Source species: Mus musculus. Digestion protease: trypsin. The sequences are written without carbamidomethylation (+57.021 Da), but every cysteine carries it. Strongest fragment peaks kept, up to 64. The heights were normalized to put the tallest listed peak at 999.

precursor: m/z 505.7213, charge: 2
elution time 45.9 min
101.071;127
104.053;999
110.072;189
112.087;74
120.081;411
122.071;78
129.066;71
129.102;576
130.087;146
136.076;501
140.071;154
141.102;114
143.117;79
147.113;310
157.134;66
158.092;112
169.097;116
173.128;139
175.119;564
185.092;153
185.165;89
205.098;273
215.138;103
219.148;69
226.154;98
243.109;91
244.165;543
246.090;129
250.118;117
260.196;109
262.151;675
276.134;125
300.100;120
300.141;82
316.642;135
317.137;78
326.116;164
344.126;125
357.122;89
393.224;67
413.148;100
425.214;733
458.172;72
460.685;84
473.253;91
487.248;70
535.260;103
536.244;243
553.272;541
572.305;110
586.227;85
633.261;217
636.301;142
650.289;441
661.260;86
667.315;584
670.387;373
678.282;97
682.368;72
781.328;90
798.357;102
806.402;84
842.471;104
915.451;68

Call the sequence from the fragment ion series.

For precursor m/z 505.7213 and charge 2+: neutral mass 1009.428 Da.

y ladder (C-terminus first), start = water + proton (19.018):
y1 175.119: +156.101 = R
y2 262.151: +87.032 = S
y3 425.214: +163.063 = Y
y4 553.272: +128.058 = Q
y5 667.315: +114.043 = N
y6 798.357: +131.042 = M
Between the last y ion and the whole peptide (MH+): 212.08 = a gap that could be D + P

Reading from the N-terminal end, the b series starts at a proton (1.007):
b 344.126: +343.119 = a gap that this step does not resolve
b 458.172: +114.046 = N
b 586.227: +128.055 = Q
From: last b ion; to: whole peptide (MH+ - H2O); difference: 406.20 = a gap that this step does not resolve

Together the steps give [212.08 Da]MNQYSR, with each open stretch written as its mass.

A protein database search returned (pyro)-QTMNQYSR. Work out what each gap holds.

212.08 Da is (pyro)-QT, whose residues add up to 212.080.
The whole peptide comes to 1009.429 Da, against 1009.428 measured.

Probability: 99%
Explained peaks: Imm-Q at 101.071 | Imm-M at 104.053 | Imm-R-NH3 at 112.087 | Imm-Y at 136.076 | y1-NH3 at 158.092 | y1 at 175.119 | a2 at 185.092 | int. NQ at 243.109 | int. MN at 246.090 | y2 at 262.151 | b3-H2O at 326.116 | b3 at 344.126 | y3 at 425.214 | b4 at 458.172 | y4-H2O at 535.260 | y4-NH3 at 536.244 | y4 at 553.272 | b5 at 586.227 | y5-NH3 at 650.289 | y5 at 667.315 | y6-NH3 at 781.328 | y6 at 798.357